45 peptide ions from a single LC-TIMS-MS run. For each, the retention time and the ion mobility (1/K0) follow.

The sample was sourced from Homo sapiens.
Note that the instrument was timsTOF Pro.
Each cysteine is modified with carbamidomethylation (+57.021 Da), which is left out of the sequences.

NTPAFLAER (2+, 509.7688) RT 40.3 min; 1/K0 = 0.842
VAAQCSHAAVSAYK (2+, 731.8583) RT 20.8 min; 1/K0 = 1.031
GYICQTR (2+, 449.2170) RT 18.6 min; 1/K0 = 0.806
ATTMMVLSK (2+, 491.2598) RT 39.5 min; 1/K0 = 0.833
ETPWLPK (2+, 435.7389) RT 44.3 min; 1/K0 = 0.789
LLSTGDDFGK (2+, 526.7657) RT 39.0 min; 1/K0 = 0.889
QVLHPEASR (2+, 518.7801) RT 14.4 min; 1/K0 = 0.856
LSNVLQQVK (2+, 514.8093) RT 39.5 min; 1/K0 = 0.865
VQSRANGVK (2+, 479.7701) RT 15.4 min; 1/K0 = 0.824
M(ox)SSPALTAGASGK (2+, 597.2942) RT 23.2 min; 1/K0 = 0.914
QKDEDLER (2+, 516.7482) RT 0.9 min; 1/K0 = 0.834
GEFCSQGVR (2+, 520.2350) RT 22.5 min; 1/K0 = 0.849
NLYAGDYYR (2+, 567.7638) RT 39.2 min; 1/K0 = 0.919
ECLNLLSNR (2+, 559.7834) RT 45.8 min; 1/K0 = 0.901
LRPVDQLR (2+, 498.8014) RT 27.3 min; 1/K0 = 0.886
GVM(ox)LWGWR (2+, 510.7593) RT 65.1 min; 1/K0 = 0.832
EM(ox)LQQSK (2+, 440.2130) RT 11.3 min; 1/K0 = 0.801
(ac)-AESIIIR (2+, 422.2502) RT 59.5 min; 1/K0 = 0.786
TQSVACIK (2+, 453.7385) RT 19.8 min; 1/K0 = 0.814
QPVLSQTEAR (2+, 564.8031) RT 25.2 min; 1/K0 = 0.916
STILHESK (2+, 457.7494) RT 6.6 min; 1/K0 = 0.831
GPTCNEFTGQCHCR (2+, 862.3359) RT 21.9 min; 1/K0 = 1.068
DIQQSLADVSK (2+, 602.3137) RT 47.2 min; 1/K0 = 0.916
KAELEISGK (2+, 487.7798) RT 18.9 min; 1/K0 = 0.834
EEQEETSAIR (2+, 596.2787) RT 20.3 min; 1/K0 = 0.874
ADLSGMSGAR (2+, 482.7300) RT 25.7 min; 1/K0 = 0.820
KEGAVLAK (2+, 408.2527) RT 0.3 min; 1/K0 = 0.786
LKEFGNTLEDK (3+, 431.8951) RT 32.0 min; 1/K0 = 0.762
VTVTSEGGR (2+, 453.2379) RT 14.7 min; 1/K0 = 0.801
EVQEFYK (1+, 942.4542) RT 30.2 min; 1/K0 = 1.200
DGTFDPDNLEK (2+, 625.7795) RT 46.9 min; 1/K0 = 0.940
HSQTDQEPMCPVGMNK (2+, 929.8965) RT 30.7 min; 1/K0 = 1.096
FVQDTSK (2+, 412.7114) RT 8.1 min; 1/K0 = 0.794
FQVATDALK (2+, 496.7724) RT 43.6 min; 1/K0 = 0.867
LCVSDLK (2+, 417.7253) RT 35.9 min; 1/K0 = 0.786
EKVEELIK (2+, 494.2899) RT 29.7 min; 1/K0 = 0.839
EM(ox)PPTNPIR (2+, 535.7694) RT 28.2 min; 1/K0 = 0.876
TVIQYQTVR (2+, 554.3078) RT 34.6 min; 1/K0 = 0.883
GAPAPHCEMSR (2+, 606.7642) RT 16.0 min; 1/K0 = 0.901
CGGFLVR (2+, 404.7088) RT 34.4 min; 1/K0 = 0.759
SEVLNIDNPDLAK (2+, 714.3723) RT 54.2 min; 1/K0 = 0.988
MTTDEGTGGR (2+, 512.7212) RT 8.7 min; 1/K0 = 0.808
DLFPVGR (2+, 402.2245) RT 51.8 min; 1/K0 = 0.777
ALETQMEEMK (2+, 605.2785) RT 37.8 min; 1/K0 = 0.926
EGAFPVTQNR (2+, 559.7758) RT 31.3 min; 1/K0 = 0.864